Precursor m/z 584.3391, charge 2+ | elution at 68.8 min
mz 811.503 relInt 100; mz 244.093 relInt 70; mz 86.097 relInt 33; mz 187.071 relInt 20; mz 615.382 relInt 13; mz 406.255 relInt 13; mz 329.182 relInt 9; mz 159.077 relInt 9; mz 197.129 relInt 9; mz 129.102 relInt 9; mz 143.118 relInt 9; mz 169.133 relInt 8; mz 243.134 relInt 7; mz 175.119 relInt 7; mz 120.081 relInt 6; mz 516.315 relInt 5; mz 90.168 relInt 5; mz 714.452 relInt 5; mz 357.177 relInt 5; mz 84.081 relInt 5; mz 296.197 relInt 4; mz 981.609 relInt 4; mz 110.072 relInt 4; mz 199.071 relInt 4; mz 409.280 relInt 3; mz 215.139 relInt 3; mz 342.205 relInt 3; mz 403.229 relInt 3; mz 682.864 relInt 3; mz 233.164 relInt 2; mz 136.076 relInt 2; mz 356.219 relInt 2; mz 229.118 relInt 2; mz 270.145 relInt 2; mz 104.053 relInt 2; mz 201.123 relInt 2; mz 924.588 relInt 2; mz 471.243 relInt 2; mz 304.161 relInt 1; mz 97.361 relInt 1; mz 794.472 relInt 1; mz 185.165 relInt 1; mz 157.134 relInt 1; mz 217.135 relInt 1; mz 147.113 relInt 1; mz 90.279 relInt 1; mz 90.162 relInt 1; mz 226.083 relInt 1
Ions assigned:
- y1, 175.119
- y2, 304.161
- y3, 403.229
- y4, 516.315
- y5, 615.382
- y6, 714.452
- y7, 811.503
- y7^2+, 406.255
- y8, 924.588
- y9, 981.609
- b2, 187.071
- b3, 244.093
- b4, 357.177
- y7-NH3, 794.472
- b3-H2O, 226.083
- a2, 159.077
- a4, 329.182
- int PV-CO, 169.133
- int PV, 197.129
- int VE-CO, 201.123
- int VE, 229.118
- int PVV, 296.197
- int LVE, 342.205
- int LPVV, 409.280
- immonium L/I, 86.097
Peptide: DAGLPVVLVER
Confidence in the match: high
Modified residues: none
Elemental formula: C52H90N14O16
Monoisotopic mass: 1166.6659 Da
Explained intensity: 82%
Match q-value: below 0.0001
Protein: 3-hydroxyacyl-CoA dehydrogenase (Pden_4792, A1BBF9)
Protein's organism: Paracoccus denitrificans
Stretches of unproven order: D1-A2

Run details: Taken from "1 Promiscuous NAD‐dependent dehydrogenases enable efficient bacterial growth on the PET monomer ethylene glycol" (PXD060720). This sample is of Paracoccus denitrificans SD1 origin. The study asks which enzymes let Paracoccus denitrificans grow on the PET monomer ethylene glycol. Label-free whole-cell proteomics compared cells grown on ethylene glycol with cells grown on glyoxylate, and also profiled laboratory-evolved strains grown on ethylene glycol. Experimental condition: material: cells. Proteins were cut into peptides with trypsin. Mass spectrometer: Orbitrap Exploris 480. Fragmentation method: HCD.